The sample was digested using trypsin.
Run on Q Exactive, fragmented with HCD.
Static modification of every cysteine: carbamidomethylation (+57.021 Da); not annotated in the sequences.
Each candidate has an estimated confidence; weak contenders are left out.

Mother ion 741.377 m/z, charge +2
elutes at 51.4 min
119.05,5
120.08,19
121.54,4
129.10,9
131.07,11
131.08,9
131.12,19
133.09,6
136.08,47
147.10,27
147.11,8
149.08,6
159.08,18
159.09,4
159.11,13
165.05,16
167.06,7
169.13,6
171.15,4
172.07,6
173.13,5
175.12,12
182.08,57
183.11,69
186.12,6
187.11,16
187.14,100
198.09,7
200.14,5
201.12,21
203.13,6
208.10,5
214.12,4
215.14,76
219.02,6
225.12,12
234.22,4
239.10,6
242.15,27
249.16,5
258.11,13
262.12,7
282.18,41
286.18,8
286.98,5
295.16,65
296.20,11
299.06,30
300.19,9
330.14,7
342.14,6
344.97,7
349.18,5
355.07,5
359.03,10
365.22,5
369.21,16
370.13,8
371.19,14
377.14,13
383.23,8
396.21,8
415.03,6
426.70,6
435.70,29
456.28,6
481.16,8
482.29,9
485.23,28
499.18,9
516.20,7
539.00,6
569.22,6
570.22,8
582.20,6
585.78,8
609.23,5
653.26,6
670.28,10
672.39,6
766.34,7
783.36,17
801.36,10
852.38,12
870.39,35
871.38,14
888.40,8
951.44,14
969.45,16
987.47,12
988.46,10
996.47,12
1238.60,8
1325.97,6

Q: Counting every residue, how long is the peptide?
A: Its length is 15 residues.

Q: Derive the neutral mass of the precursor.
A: First m/z − 1.00728, then × 2: 1480.739 Da.

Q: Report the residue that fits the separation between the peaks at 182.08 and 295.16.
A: They sit 113.08 apart, and that matches leucine or isoleucine (L/I) (residue mass 113.08).

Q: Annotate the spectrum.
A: 182.08 [y1], 295.16 [y2], 396.21 [y3], 159.08 [b2], 330.14 [b4], 516.20 [b6], 801.36 [b9], 888.40 [b10], 987.47 [b11], 198.09 [b3-H2O], 370.13 [b5-NH3], 499.18 [b6-NH3], 569.22 [b7-H2O], 570.22 [b7-NH3], 670.28 [b8-H2O], 783.36 [b9-H2O], 870.39 [b10-H2O], 871.38 [b10-NH3], 969.45 [b11-H2O], 131.08 [a2], 258.11 [int GEA], 282.18 [int LSV-H2O], 286.18 [int ATL], 300.19 [int LSV], 136.08 [Imm-Y]

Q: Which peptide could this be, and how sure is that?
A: ASGNGEATLSVVTLY (prob. 99%)

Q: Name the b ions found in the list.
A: b2, b4, b6, b9, b10 and b11.